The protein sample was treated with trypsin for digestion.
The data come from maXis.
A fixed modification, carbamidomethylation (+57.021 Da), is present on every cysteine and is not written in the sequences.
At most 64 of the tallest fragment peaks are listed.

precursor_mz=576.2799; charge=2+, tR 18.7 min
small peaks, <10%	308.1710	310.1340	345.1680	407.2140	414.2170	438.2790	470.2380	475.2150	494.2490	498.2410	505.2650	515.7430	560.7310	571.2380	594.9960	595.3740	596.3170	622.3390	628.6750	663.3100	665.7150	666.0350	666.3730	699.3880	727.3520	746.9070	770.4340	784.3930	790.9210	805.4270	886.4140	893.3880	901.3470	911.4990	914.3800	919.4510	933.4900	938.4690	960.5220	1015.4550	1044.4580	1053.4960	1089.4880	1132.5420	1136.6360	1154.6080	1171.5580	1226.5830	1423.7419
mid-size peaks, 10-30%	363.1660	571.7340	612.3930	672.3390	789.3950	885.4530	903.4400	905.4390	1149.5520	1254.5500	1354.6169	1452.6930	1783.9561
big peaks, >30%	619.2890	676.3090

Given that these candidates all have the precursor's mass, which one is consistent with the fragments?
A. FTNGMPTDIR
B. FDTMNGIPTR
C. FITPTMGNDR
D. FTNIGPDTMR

Answer: D

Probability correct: 99%
Identified fragments: 363.17 b3, 407.21 y3, 619.29 y5, 676.31 y6, 727.35 b7-H2O, 789.40 y7, 886.41 y8-NH3, 903.44 y8